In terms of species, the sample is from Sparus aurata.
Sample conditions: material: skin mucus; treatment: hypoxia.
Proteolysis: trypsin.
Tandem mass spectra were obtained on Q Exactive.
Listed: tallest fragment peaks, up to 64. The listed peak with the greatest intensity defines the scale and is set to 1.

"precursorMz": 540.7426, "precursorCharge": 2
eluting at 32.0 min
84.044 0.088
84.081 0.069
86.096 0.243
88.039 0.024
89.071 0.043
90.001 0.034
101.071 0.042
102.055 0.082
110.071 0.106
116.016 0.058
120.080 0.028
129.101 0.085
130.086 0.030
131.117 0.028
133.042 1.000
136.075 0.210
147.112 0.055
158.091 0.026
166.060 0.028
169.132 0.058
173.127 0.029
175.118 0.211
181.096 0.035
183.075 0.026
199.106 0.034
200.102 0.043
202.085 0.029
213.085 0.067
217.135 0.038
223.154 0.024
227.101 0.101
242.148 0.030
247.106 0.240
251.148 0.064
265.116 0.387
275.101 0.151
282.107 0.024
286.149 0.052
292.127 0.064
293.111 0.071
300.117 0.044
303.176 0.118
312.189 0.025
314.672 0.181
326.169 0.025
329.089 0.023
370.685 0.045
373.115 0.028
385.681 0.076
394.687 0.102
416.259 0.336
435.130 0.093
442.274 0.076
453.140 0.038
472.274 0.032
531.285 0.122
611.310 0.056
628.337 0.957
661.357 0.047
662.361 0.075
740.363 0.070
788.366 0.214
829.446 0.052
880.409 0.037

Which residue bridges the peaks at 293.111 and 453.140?
gap=160.029; residue=cysteine (C) with carbamidomethylation; residue mass=160.031

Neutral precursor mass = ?
1079.471 Da; that is (m/z − 1.00728) times 2.

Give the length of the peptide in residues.
Its length is 8 residues.

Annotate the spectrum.
175.12 is y_1 +R; 303.18 is y_2 +Q; 416.26 is y_3 +I; 531.29 is y_4 +D; 628.34 is y_5 +P; 314.67 is y_5++; 788.37 is y_6 +C(cam); 394.69 is y_6++; 293.11 is b_2 +EY; 453.14 is b_3 +C(cam); 158.09 is y_1-NH3; 286.15 is y_2-NH3; 611.31 is y_5-NH3; 385.68 is y_6-H2O++; 275.10 is b_2-H2O; 435.13 is b_3-H2O; 102.06 is a_1; 265.12 is a_2; 213.09 is internal PD; 242.15 is internal IQ; 326.17 is internal PDI; 373.12 is internal C(cam)PD; 84.04 is immonium E-H2O; 86.10 is immonium L/I; 88.04 is immonium D; 101.07 is immonium Q; 133.04 is immonium C(cam); 136.08 is immonium Y

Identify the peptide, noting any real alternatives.
EYC(cam)PDIQR
Probability correct: 0.99

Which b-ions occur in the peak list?
b2 and b3.

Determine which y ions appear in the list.
y1, y2, y3, y4, y5 and y6.

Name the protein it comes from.
Envoplakin-like (LOC115575925, A0A671U1Y1), residues 688 to 695.